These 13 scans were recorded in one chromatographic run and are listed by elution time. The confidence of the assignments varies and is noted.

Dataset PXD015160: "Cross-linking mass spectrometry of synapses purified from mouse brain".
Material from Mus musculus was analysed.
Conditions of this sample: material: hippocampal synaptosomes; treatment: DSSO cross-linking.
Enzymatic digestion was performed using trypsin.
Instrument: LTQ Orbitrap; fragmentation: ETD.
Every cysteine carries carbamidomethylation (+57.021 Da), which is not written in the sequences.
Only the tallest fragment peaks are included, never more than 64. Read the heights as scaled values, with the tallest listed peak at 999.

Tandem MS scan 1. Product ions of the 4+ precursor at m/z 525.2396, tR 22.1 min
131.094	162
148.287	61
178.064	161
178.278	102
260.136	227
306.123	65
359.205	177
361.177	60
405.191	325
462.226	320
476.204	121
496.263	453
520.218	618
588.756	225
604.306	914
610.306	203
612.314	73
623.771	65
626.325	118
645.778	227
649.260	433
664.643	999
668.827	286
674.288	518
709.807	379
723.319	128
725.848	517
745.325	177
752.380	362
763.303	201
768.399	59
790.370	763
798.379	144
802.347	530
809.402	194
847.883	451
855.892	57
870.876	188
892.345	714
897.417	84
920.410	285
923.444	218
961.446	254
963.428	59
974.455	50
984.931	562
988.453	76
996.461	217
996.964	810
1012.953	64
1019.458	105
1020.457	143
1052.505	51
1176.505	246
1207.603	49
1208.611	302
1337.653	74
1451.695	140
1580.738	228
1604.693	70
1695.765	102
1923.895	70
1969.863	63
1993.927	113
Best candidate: CQVDENERQNGAANHVEK
Estimated probability: 99%
PTMs: only the fixed ones
Calculated mass: 2096.9294 Da
Matched peaks: z1 (131.094), c1 (178.064), z2 (260.136), c2 (306.123), z3 (359.205), c3 (405.191), z9^2+ (462.226), z4 (496.263), c4 (520.218), c9^2+ (588.756), z11^2+ (604.306), z5 (610.306), y5 (626.325), c10^2+ (645.778), c5 (649.260), z12^2+ (668.827), c11^2+ (674.288), c12^2+ (709.807), z13^2+ (725.848), c13^2+ (745.325), z7 (752.380), c6 (763.303), y7 (768.399), z14^2+ (790.370), c14^2+ (802.347), z8 (809.402), z15^2+ (847.883), c15^2+ (870.876), c7 (892.345), z16^2+ (897.417), c16^2+ (920.410), z9 (923.444), z17^2+ (961.446), c17^2+ (984.931), z10+1 (1052.505), c9 (1176.505), z11 (1207.603), z11+1 (1208.611), z12+1 (1337.653), z13+1 (1451.695), z14+1 (1580.738), z15+1 (1695.765)

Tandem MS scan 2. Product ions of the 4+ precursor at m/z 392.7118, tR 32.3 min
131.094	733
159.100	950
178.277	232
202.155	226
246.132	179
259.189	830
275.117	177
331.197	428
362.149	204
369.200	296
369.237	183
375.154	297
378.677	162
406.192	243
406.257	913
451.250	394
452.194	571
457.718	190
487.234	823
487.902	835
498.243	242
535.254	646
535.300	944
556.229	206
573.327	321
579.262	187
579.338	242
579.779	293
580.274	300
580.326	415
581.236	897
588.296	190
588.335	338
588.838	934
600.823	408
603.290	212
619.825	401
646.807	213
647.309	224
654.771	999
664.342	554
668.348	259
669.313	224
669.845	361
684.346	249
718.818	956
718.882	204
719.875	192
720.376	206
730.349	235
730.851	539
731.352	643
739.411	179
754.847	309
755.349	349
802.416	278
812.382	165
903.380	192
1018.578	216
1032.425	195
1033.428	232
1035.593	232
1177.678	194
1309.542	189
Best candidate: IAEM(ox)GRPILGEHTK
Estimated probability: 99%
PTMs: oxidation on M4
Calculated mass: 1566.8188 Da
Matched peaks: z1 (131.094), c2 (202.155), c3 (331.197), z3 (369.200), c8^2+ (451.250), z4 (498.243), c5 (535.254), c11^2+ (600.823), z11^2+ (619.825), z6 (668.348), z12^2+ (684.346), c13^2+ (719.875), c13^2+ isotope (720.376), z9+1 (1035.593)

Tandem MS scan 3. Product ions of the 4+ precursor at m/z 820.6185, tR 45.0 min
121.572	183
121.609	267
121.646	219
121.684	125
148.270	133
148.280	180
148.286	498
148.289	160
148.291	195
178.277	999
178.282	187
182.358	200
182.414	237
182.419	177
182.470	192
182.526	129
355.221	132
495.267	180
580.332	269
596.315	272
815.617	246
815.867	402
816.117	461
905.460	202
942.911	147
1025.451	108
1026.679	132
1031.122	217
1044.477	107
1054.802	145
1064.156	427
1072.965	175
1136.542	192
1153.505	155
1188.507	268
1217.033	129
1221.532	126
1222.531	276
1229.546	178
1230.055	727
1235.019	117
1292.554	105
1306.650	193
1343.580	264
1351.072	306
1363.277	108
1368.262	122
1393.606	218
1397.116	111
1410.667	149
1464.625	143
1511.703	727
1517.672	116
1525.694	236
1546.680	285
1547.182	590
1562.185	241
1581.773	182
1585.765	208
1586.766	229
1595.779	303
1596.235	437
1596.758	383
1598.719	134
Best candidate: TAAPHTTAHSGSAVCSDCSTDTAYHPQPVPR
Estimated probability: 90%
PTMs: only the fixed ones
Calculated mass: 3278.4469 Da
Matched peaks: z3 (355.221), c5 (495.267), z5 (580.332), c6 (596.315), c9 (905.460), z29^3+ (1031.122), z30^3+ (1054.802), z19^2+ (1072.965), c12 (1136.542), z22^2+ (1188.507), z24^2+ (1292.554), c14 (1306.650), c26^2+ (1351.072), z26^2+ (1393.606)

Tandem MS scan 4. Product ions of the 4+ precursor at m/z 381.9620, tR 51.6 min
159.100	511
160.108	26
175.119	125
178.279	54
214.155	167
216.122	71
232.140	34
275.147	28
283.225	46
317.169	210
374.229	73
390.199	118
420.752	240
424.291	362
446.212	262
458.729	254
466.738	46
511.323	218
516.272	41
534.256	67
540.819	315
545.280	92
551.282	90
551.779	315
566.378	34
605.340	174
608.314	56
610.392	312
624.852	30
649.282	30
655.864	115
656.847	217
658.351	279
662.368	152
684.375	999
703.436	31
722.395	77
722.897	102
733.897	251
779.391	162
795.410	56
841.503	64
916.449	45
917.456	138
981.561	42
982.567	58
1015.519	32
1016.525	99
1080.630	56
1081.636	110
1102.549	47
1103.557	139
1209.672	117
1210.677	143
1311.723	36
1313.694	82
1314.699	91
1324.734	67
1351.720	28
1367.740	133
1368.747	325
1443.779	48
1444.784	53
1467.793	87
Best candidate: VPLPSVHHPVETGR
Estimated probability: 99%
PTMs: none
Calculated mass: 1523.8209 Da
Matched peaks: z1 (159.100), y1 (175.119), c2 (214.155), z2 (216.122), y2 (232.140), z3 (317.169), c7^2+ (374.229), z7^2+ (390.199), c4 (424.291), z4 (446.212), z8^2+ (458.729), c5 (511.323), c10^2+ (540.819), z5 (545.280), z10^2+ (551.779), c11^2+ (605.340), c6 (610.392), c12^2+ (655.864), z12^2+ (656.847), y6 (658.351), c13^2+ (684.375), z7 (779.391), y7 (795.410), z8 (916.449), z8+1 (917.456), c9 (981.561), z9 (1015.519), z9+1 (1016.525), c10 (1080.630), z10 (1102.549), z10+1 (1103.557), c11 (1209.672), c11 isotope (1210.677), z12+1 (1313.694), z12+1 isotope (1314.699), c13 (1367.740)

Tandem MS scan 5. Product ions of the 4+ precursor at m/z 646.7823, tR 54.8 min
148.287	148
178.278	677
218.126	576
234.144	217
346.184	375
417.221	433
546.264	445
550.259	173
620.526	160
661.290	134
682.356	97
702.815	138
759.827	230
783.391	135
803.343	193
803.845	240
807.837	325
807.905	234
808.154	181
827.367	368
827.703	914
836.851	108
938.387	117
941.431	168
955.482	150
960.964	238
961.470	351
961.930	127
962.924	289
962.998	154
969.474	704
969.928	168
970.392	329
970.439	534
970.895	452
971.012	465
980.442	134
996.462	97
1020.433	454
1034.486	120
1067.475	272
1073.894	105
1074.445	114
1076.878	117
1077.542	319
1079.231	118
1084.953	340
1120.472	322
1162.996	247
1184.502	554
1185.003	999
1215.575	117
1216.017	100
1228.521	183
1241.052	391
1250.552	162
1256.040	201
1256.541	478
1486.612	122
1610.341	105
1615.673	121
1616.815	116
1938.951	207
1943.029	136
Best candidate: none found

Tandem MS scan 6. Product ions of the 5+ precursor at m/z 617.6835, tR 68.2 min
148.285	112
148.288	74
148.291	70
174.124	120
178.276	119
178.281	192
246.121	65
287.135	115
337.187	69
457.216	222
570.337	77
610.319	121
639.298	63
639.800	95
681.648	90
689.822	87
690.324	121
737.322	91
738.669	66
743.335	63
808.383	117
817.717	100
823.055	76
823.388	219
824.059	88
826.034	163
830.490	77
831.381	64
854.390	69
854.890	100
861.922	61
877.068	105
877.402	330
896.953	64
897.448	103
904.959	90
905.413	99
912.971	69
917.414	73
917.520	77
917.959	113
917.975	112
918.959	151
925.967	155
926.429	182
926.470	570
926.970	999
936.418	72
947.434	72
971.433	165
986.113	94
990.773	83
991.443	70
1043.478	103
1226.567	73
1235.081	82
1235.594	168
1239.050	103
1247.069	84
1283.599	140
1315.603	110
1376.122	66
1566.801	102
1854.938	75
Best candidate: VGYVSSDFGNHPTSHLM(ox)QSIPGM(ox)HNPDK
Estimated probability: 90%
PTMs: oxidation on M17 and oxidation on M23
Calculated mass: 3083.3866 Da
Matched peaks: c2 (174.124), z2 (246.121), c3 (337.187), z4 (457.216), c6 (610.319), c12^2+ (639.298), c12^2+ isotope (639.800), z18^3+ (681.648), c13^2+ (689.822), c13^2+ isotope (690.324), z20^3+ (738.669), z22^3+ (826.034), c23^3+ (831.381), z15^2+ (854.390), z15^2+ isotope (854.890), c24^3+ (877.068), c26^3+ (947.434), z26^3+ (971.433), c10 (1043.478)

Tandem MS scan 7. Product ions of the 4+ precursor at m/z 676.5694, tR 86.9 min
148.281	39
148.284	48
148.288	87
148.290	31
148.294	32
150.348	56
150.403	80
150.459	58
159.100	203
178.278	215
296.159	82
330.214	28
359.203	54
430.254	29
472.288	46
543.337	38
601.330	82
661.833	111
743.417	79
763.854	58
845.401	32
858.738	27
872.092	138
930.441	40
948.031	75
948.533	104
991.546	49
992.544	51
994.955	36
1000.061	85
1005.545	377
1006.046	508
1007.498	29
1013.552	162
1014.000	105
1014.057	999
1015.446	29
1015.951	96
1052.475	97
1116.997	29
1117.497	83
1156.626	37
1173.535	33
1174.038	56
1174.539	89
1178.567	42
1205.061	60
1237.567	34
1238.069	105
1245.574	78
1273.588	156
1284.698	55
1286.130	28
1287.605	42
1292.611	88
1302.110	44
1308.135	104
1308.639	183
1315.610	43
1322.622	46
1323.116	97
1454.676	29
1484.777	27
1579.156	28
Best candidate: NVQLEDEGIYNCYITNPPDRHR
Estimated probability: 90%
PTMs: only the fixed ones
Calculated mass: 2702.2507 Da
Matched peaks: z1 (159.100), z2 (296.159), c3 (359.203), c4 (472.288), c5 (601.330), z12^2+ (763.854), c7 (845.401), z15^2+ (930.441), z16^2+ (994.955), z17^2+ (1052.475), z18^2+ (1116.997), z19^2+ (1173.535), z19^2+ isotope (1174.038), z19^2+ 2nd isotope (1174.539), c10 (1178.567), c20^2+ (1205.061), z20^2+ (1237.567), c21^2+ (1273.588), c11 (1292.611)

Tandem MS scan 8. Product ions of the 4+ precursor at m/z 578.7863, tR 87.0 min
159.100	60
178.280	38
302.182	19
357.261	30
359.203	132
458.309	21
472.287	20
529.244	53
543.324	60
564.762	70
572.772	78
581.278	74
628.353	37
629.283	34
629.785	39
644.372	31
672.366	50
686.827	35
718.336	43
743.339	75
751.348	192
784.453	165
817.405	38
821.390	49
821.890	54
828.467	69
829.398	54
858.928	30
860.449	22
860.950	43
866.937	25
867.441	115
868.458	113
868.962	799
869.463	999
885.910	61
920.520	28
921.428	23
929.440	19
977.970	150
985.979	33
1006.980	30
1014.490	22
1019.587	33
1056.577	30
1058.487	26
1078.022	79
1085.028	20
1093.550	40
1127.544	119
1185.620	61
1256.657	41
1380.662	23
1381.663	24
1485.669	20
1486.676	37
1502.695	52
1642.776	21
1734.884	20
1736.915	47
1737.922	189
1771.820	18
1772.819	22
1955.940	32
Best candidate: QVGGLAEREVEAEAESYYRR
Estimated probability: 99%
PTMs: none
Calculated mass: 2311.1193 Da
Matched peaks: z1 (159.100), c3 (302.182), c4 (359.203), c5 (472.287), z8^2+ (529.244), c6 (543.324), z9^2+ (564.762), z10^2+ (629.283), z10^2+ isotope (629.785), c7 (672.366), z12^2+ (743.339), z13^2+ (821.390), z13^2+ isotope (821.890), c8 (828.467), z14^2+ (885.910), z15^2+ (921.428), z7+1 (929.440), z16^2+ (977.970), c10 (1056.577), z8+1 (1058.487), c19^2+ (1078.022), c11 (1185.620), c12 (1256.657), z12 (1485.669), z12+1 (1486.676), z13+1 (1642.776), z14+1 (1771.820), z14+1 isotope (1772.819), z16+1 (1955.940)

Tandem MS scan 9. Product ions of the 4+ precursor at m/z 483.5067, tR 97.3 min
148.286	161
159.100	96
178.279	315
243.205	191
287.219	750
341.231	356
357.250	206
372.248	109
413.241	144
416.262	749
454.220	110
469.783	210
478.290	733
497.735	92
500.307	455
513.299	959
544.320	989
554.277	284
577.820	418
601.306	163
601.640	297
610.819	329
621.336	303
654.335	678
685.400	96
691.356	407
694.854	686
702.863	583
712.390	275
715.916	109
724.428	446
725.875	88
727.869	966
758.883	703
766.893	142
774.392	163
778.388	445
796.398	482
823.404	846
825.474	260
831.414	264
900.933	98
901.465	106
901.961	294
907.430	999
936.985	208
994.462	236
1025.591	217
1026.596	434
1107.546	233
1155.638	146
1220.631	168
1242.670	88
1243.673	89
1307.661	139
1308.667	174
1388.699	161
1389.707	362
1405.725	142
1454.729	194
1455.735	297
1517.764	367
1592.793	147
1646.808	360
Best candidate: IREQM(ox)SESILSFHIPK
Estimated probability: 99%
PTMs: oxidation on M5
Calculated mass: 1929.9982 Da
Matched peaks: c2 (287.219), z3 (341.231), y3 (357.250), z7^2+ (413.241), c3 (416.262), c7^2+ (454.220), z8^2+ (469.783), z4 (478.290), c8^2+ (497.735), z9^2+ (513.299), c4 (544.320), c9^2+ (554.277), z10^2+ (577.820), c10^2+ (610.819), z11^2+ (621.336), c11^2+ (654.335), c5 (691.356), z12^2+ (694.854), z6 (712.390), c12^2+ (727.869), z13^2+ (758.883), c6 (778.388), c13^2+ (796.398), z14^2+ (823.404), z7 (825.474), c15^2+ (901.465), c7 (907.430), c8 (994.462), z9 (1025.591), z9+1 (1026.596), c9 (1107.546), z10+1 (1155.638), c10 (1220.631), z11+1 (1242.670), z11+1 isotope (1243.673), c11 (1307.661), c11 isotope (1308.667), z12 (1388.699), z12+1 (1389.707), c12 (1454.729), c12 isotope (1455.735), z13+1 (1517.764), z14+1 (1646.808)

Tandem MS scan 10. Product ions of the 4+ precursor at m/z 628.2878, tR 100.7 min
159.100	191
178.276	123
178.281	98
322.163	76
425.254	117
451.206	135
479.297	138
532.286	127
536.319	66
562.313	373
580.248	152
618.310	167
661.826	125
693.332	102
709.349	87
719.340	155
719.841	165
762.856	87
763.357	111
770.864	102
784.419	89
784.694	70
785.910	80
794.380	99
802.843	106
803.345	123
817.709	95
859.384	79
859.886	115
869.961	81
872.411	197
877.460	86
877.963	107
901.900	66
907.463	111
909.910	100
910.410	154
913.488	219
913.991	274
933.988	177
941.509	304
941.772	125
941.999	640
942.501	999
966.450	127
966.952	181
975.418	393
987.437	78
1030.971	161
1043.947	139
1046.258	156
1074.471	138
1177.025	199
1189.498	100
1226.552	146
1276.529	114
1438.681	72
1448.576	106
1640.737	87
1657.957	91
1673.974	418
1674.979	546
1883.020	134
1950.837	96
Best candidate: FLFHM(ox)YDSDSDGRITLEEYR
Estimated probability: 99%
PTMs: oxidation on M5
Calculated mass: 2509.1220 Da
Matched peaks: z1 (159.100), z2 (322.163), c3 (425.254), z3 (451.206), z8^2+ (532.286), c4 (562.313), z4 (580.248), z10^2+ (618.310), z11^2+ (661.826), z5 (693.332), c5 (709.349), z12^2+ (719.340), z12^2+ isotope (719.841), z13^2+ (762.856), z13^2+ isotope (763.357), z6 (794.380), c13^2+ (802.843), c13^2+ isotope (803.345), c14^2+ (859.384), c14^2+ isotope (859.886), c6 (872.411), z15^2+ (901.900), z7 (907.463), c15^2+ (909.910), c15^2+ isotope (910.410), c16^2+ (966.450), c16^2+ isotope (966.952), z16^2+ (975.418), c7 (987.437), c17^2+ (1030.971), z17^2+ (1043.947), c8 (1074.471), c19^2+ (1177.025), c9 (1189.498), c10 (1276.529), z12+1 (1438.681), c12 (1448.576), z14+1 (1640.737), z16+1 (1950.837)

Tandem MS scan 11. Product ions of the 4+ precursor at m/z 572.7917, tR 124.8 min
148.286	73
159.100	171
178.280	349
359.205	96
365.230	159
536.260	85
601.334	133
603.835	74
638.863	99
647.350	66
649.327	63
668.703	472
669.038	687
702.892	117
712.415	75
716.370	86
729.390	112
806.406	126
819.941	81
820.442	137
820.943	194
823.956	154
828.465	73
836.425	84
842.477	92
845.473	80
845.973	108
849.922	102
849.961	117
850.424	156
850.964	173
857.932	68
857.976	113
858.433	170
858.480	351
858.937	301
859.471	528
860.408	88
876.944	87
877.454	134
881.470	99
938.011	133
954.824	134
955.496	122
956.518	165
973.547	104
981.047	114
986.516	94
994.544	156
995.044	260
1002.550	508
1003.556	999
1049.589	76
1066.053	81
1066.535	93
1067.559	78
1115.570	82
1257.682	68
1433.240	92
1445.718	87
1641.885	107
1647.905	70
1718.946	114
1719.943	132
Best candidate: YAERDIVQFVPFRDYVDR
Estimated probability: 90%
PTMs: none
Calculated mass: 2287.1386 Da
Matched peaks: z1 (159.100), z4 (536.260), z10^2+ (649.327), c13^2+ (819.941), c13^2+ isotope (820.442), c13^2+ 2nd isotope (820.943), z14^2+ (876.944), c14^2+ (877.454)

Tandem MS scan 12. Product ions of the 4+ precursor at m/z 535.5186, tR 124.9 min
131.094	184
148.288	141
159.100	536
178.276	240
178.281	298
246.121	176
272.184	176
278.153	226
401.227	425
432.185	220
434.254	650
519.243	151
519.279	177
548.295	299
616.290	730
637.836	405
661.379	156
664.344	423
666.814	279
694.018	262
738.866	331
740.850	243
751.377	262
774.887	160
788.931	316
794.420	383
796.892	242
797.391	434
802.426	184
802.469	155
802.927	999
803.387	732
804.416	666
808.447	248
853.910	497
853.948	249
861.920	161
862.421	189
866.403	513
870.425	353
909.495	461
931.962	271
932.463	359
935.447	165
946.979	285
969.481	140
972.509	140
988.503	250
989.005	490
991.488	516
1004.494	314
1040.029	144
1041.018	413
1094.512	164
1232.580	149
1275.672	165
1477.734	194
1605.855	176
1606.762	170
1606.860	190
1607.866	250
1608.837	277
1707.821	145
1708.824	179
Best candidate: M(ox)LRTESDDLHTFLFEIR
Estimated probability: 99%
PTMs: oxidation on M1
Calculated mass: 2138.0466 Da
Matched peaks: z1 (159.100), z2 (272.184), c2 (278.153), z3 (401.227), c3 (434.254), z4 (548.295), c10^2+ (616.290), z10^2+ (637.836), z5 (661.379), c5 (664.344), c11^2+ (666.814), z12^2+ (738.866), c6 (751.377), c13^2+ (796.892), c13^2+ isotope (797.391), z13^2+ (803.387), z6 (808.447), z14^2+ (853.910), c7 (866.403), c14^2+ (870.425), z7 (909.495), z15^2+ (931.962), z15^2+ isotope (932.463), z16^2+ (988.503), z16^2+ isotope (989.005), c16^2+ (991.488), c9 (1094.512), z10+1 (1275.672), z12+1 (1477.734), z14+1 (1707.821), z14+1 isotope (1708.824)

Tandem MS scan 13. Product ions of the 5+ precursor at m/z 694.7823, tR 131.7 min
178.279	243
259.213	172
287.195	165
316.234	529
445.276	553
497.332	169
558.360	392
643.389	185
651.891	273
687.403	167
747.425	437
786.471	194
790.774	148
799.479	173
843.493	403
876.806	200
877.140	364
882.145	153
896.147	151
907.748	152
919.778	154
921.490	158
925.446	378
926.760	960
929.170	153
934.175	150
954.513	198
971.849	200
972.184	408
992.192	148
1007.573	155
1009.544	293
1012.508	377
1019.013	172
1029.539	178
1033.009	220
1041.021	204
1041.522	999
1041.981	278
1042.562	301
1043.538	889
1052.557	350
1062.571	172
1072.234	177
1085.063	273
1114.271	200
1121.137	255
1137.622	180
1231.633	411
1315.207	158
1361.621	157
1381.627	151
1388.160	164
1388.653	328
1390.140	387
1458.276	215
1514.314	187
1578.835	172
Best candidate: KIGELEVGQMENISPGQIIDEPIRPVNIPRK
Estimated probability: 90%
PTMs: none
Calculated mass: 3468.8763 Da
Matched peaks: c2 (259.213), z2 (287.195), c3 (316.234), c4 (445.276), z4 (497.332), c5 (558.360), z11^2+ (651.891), c6 (687.403), z20^3+ (747.425), c7 (786.471), c8 (843.493), z23^3+ (876.806), z23^3+ isotope (877.140), z26^3+ (971.849), z26^3+ isotope (972.184), c27^3+ (992.192), z27^3+ (1009.544), z28^3+ (1052.557), c20^2+ (1085.063), c30^3+ (1114.271), c11 (1231.633)